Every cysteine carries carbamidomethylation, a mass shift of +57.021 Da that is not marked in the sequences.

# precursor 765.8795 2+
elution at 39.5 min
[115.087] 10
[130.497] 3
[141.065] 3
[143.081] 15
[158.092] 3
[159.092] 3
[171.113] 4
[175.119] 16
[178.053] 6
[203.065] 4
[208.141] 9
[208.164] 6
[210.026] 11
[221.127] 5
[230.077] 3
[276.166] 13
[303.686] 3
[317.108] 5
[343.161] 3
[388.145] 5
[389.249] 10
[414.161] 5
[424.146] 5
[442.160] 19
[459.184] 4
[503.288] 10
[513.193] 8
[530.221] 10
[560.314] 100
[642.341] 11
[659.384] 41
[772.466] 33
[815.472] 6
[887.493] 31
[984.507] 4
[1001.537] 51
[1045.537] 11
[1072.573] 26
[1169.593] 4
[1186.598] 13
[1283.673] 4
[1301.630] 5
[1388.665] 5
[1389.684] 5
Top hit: AASDNANDLVGNLTR [0.99]
Mods: none | Calculated monoisotopic mass: 1529.7434 Da | Share of listed intensity explained: 80%
Identified fragments: y1 at 175.119, y2 at 276.166, y3 at 389.249, y4 at 503.288, y5 at 560.314, y6 at 659.384, y7 at 772.466, y8 at 887.493, y9 at 1001.537, y10 at 1072.573, y12 at 1301.630, y13 at 1388.665, b2 at 143.081, b5 at 459.184, b6 at 530.221, y1-NH3 at 158.092, y9-NH3 at 984.507, y11-NH3 at 1169.593, b5-NH3 at 442.160, b6-NH3 at 513.193, a2 at 115.087, int SD at 203.065, int DN at 230.077, int SDN at 317.108, int NDL at 343.161, int ASDN at 388.145

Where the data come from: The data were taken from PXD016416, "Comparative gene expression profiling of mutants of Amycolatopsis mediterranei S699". organism=Amycolatopsis mediterranei S699. Sample details: material: cells. Digestion was done with trypsin. Instrument used: Q Exactive.